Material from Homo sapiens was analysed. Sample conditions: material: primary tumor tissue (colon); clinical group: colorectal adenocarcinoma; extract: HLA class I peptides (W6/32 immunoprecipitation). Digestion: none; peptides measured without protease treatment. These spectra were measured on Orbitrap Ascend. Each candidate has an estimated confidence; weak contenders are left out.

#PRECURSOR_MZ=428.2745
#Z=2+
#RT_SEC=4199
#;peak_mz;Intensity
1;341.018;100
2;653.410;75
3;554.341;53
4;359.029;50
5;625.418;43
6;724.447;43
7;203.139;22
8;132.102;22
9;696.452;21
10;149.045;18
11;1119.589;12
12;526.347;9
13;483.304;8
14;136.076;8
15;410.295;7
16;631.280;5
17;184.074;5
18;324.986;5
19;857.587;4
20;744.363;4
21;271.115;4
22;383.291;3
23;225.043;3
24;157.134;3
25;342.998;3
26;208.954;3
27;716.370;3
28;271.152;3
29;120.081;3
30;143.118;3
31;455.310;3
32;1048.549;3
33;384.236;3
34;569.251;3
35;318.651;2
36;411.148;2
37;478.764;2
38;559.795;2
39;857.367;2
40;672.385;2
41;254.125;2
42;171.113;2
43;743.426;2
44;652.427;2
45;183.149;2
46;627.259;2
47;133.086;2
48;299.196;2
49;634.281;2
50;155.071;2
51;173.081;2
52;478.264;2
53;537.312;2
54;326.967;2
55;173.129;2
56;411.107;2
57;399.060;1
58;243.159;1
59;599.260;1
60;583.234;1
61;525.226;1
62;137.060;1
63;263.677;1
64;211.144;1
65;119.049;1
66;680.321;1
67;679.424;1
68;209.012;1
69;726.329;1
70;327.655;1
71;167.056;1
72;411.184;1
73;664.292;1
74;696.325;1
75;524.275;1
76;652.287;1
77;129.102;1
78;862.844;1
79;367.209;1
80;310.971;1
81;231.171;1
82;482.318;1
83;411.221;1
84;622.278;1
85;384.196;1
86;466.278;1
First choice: NRLVAVAL (0.99)
Calculated mass: 854.5338 Da | Precursor mass error: +0.8 ppm | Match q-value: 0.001 | Protein match: TBC1 domain family member 2B (TBC1D2B, Q9UPU7) | Location: 756-763
Matched peaks:
- y1, 132.102
- y2, 203.139
- b2, 271.152
- b3, 384.236
- b4, 483.304
- b5, 554.341
- b6, 653.410
- b7, 724.447
- b2-NH3, 254.125
- b3-NH3, 367.209
- b4-NH3, 466.278
- b5-NH3, 537.312
- a2, 243.159
- a4, 455.310
- a5, 526.347
- a6, 625.418
- a7, 696.452